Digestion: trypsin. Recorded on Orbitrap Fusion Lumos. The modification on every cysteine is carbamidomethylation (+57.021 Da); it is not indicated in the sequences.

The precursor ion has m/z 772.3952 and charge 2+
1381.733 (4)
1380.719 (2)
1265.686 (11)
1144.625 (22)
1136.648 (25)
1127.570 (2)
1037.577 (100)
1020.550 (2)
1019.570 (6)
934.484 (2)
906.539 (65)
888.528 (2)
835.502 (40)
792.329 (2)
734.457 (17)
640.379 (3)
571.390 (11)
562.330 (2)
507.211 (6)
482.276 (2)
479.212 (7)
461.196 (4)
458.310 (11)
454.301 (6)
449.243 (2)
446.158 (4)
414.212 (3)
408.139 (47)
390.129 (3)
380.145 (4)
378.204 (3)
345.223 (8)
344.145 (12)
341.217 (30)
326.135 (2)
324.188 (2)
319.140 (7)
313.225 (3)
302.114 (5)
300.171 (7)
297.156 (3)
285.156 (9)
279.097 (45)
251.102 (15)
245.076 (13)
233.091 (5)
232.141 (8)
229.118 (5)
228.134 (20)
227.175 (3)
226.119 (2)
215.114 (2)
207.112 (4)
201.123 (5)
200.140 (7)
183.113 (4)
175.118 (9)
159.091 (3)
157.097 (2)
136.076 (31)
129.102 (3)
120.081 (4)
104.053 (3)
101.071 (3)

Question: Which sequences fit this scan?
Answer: YDEVMATYILLGR (0.99)

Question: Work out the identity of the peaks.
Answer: 175.118: y_1, 232.141: y_2, 345.223: y_3, 458.310: y_4, 571.390: y_5, 734.457: y_6, 835.502: y_7, 906.539: y_8, 1037.577: y_9, 1136.648: y_10, 1265.686: y_11, 1380.719: y_12, 279.097: b_2, 408.139: b_3, 507.211: b_4, 215.114: y_2-NH3, 888.528: y_8-H2O, 1019.570: y_9-H2O, 1020.550: y_9-NH3, 390.129: b_3-H2O, 792.329: b_7-H2O, 251.102: a_2, 380.145: a_3, 479.212: a_4, 201.123: int(EV-CO), 227.175: int(IL), 229.118: int(EV), 245.076: int(DE), 326.135: int(DEV-H2O), 344.145: int(DEV), 378.204: int(TYI), 104.053: immonium M, 136.076: immonium Y

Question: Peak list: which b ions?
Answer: b2, b3 and b4.

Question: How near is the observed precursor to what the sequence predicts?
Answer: The calculated m/z comes out at 772.3949, for an error of +0.4 ppm.

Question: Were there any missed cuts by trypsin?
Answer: Count: 0.